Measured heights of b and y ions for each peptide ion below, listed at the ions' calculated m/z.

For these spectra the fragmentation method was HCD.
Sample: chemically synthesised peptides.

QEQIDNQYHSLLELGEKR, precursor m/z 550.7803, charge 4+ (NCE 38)
175.119|47 <y(1)>
245.143|15 <y(4)^2>
258.108|16 <b(2)>
301.685|22 <y(5)^2>
303.214|52 <y(2)>
386.167|2 <b(3)>
394.559|2 <y(10)^3>
422.748|5 <y(7)^2>
432.257|11 <y(3)>
489.278|100 <y(4)>
522.806|5 <y(9)^2>
591.336|19 <y(10)^2>
602.362|62 <y(5)>
614.278|3 <b(5)>
672.867|3 <y(11)^2>
731.405|41 <y(6)>
793.918|3 <y(13)^2>
844.489|27 <y(7)>
851.431|2 <y(14)^2>
856.418|2 <b(14)^2>
957.573|15 <y(8)>
1044.605|31 <y(9)>
1181.664|10 <y(10)>
1344.727|2 <y(11)>

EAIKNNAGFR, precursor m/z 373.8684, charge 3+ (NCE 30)
161.597|2 <y(2)^2>
175.119|38 <y(1)>
201.087|7 <b(2)>
225.627|2 <y(4)^2>
322.187|27 <y(2)>
379.209|100 <y(3)>
403.717|6 <y(7)^2>
450.246|45 <y(4)>
556.309|1 <b(5)>
564.289|46 <y(5)>
806.427|6 <y(7)>

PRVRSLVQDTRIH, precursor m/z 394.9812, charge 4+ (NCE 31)
156.077|19 <y(1)>
213.135|1 <y(3)^2>
254.161|2 <b(2)>
255.169|2 <b(4)^2>
263.658|100 <y(4)^2>
269.161|4 <y(2)>
298.685|3 <b(5)^2>
355.227|7 <b(6)^2>
385.201|1 <y(6)^2>
404.761|9 <b(7)^2>
425.262|4 <y(3)>
436.921|23 <b(11)^3>
468.791|8 <b(8)^2>
474.616|3 <b(12)^3>
526.310|83 <y(4)>
576.828|1 <b(10)^2>
641.337|4 <y(5)>

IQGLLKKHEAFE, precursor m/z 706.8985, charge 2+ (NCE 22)
148.060|8 <y(1)>
242.150|28 <b(2)>
295.129|9 <y(2)>
299.171|10 <b(3)>
412.255|8 <b(4)>
495.209|5 <y(4)>
524.319|16 <b(9)^2>
525.340|5 <b(5)>
559.838|42 <b(10)^2>
586.327|31 <y(10)^2>
632.267|16 <y(5)>
633.372|100 <b(11)^2>
650.356|23 <y(11)^2>
760.362|14 <y(6)>
781.529|12 <b(7)>
888.457|13 <y(7)>
1001.541|14 <y(8)>
1047.631|8 <b(9)>
1118.668|4 <b(10)>
1171.647|26 <y(10)>

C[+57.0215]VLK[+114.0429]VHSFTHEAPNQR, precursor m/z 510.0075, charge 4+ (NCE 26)
257.640|10 <y(4)^2>
260.106|13 <b(2)>
293.159|2 <y(5)^2>
373.190|1 <b(3)>
417.220|2 <y(3)>
426.210|2 <y(7)^2>
441.892|5 <b(10)^3>
474.901|3 <y(12)^3>
476.733|2 <y(8)^2>
484.907|15 <b(11)^3>
508.586|17 <b(12)^3>
514.273|35 <y(4)>
555.613|10 <y(13)^3>
585.310|15 <y(5)>
593.308|100 <y(14)^3>
593.784|6 <y(10)^2>
626.331|10 <y(15)^3>
662.313|9 <y(11)^2>
711.847|6 <y(12)^2>
714.353|7 <y(6)>
726.856|1 <b(11)^2>
762.375|3 <b(12)^2>
832.916|2 <y(13)^2>

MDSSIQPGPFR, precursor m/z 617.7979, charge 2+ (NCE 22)
175.119|3 <y(1)>
247.075|13 <b(2)>
334.107|5 <b(3)>
419.240|3 <y(3)>
421.139|5 <b(4)>
476.262|3 <y(4)>
494.764|6 <y(9)^2>
534.223|12 <b(5)>
573.314|100 <y(5)>
662.281|22 <b(6)>
701.373|43 <y(6)>
814.457|11 <y(7)>
901.489|7 <y(8)>
988.521|16 <y(9)>
1103.548|8 <y(10)>

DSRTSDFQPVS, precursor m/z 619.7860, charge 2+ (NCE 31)
205.118|3 <y(2)>
302.171|44 <y(3)>
359.167|2 <b(3)>
405.175|9 <b(7)^2>
469.204|18 <b(8)^2>
517.731|13 <b(9)^2>
547.247|2 <b(5)>
567.265|1 <b(10)^2>
662.274|18 <b(6)>
809.342|15 <b(7)>
937.401|100 <b(8)>

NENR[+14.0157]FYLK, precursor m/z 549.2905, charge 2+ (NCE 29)
147.113|55 <y(1)>
244.093|8 <b(2)>
260.197|32 <y(2)>
338.164|5 <b(5)^2>
419.696|9 <b(6)^2>
423.260|6 <y(3)>
427.748|31 <y(6)^2>
476.238|1 <b(7)^2>
492.269|12 <y(7)^2>
528.253|8 <b(4)>
570.329|5 <y(4)>
675.321|22 <b(5)>
740.445|3 <y(5)>
838.384|85 <b(6)>
854.488|18 <y(6)>
951.468|100 <b(7)>
983.531|3 <y(7)>